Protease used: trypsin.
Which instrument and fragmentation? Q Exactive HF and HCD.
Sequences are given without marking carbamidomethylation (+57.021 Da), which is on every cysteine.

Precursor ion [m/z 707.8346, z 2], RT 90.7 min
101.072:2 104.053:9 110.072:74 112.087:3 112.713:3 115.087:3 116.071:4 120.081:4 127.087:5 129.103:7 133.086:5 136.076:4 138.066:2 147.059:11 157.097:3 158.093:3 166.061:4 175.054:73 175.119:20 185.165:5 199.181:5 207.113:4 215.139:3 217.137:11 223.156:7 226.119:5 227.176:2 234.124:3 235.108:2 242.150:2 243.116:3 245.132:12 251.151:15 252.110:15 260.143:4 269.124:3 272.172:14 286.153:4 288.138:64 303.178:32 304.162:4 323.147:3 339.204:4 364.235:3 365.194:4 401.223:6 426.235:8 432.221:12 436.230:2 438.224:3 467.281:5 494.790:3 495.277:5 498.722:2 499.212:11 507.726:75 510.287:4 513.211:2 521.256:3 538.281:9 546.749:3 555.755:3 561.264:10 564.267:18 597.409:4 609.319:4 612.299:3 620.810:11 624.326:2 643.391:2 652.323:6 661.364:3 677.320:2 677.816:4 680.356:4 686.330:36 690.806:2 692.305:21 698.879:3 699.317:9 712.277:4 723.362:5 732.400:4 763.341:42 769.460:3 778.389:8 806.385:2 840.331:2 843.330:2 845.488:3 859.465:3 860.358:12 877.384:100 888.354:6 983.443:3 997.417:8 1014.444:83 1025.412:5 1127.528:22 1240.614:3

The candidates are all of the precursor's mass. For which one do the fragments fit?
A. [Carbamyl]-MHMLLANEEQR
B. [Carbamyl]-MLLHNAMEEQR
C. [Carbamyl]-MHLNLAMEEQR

It is B, [Carbamyl]-MLLHNAMEEQR. b and y ion matches: 8 for A, 20 for B and 12 for C.

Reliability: probable
Peak identities: 101.072 Q immonium | 104.053 M immonium | 110.072 H immonium | 112.087 R-NH3 immonium | 147.059 a1 | 158.093 y1-NH3 | 175.054 b1 | 175.119 y1 | 199.181 LL-CO internal | 223.156 LH-CO internal | 227.176 LL internal | 251.151 LH internal | 252.110 HN internal | 260.143 a2 | 286.153 y2-NH3 | 288.138 b2 | 303.178 y2 | 323.147 HNA internal | 364.235 LLH internal | 365.194 LHN internal | 401.223 b3 | 432.221 y3 | 436.230 LHNA internal | 498.722 y8-H2O²⁺ | 499.212 y8-NH3²⁺ | 507.726 y8²⁺ | 510.287 a4 | 538.281 b4 | 555.755 y9-NH3²⁺ | 561.264 y4 | 564.267 y9²⁺ | 612.299 y10-NH3²⁺ | 620.810 y10²⁺ | 624.326 a5 | 652.323 b5 | 692.305 y5 | 699.317 precursor-NH3²⁺ | 723.362 b6 | 763.341 y6 | 860.358 y7-NH3 | 877.384 y7 | 983.443 b8 | 997.417 y8-NH3 | 1014.444 y8 | 1127.528 y9 | 1240.614 y10